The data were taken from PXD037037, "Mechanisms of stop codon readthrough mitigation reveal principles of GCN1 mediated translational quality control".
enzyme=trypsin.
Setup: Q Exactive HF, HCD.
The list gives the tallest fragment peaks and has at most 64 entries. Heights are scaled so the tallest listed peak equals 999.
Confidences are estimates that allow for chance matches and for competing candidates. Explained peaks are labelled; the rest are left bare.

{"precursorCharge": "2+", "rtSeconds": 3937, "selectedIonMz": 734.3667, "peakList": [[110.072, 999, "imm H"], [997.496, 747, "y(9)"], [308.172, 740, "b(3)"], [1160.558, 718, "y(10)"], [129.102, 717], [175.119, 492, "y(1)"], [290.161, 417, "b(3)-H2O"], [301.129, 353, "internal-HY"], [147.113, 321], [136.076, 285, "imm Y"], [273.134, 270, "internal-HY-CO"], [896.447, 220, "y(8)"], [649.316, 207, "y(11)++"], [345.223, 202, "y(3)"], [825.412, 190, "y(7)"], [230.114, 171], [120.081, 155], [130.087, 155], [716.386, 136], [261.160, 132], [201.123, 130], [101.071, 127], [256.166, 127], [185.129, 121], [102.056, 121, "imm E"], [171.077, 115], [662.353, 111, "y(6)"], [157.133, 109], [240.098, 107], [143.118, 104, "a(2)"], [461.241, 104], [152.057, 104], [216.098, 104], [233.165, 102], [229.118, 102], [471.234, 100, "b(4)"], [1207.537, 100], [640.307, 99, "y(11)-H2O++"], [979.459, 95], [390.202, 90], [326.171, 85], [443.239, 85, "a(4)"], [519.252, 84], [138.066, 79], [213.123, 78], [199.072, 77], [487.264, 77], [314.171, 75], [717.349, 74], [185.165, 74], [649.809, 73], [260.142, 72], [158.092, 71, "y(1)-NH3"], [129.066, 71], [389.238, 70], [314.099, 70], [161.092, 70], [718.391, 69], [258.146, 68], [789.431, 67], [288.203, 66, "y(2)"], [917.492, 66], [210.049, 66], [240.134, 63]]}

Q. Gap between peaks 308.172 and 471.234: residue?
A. The step is 163.062; tyrosine (Y) has residue mass 163.063 and matches it.

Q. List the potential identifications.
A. GIHYTAYTSEGLR (high, 99%)

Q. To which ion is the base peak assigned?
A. Ion imm H is the peak at m/z 110.072: the immonium ion of histidine.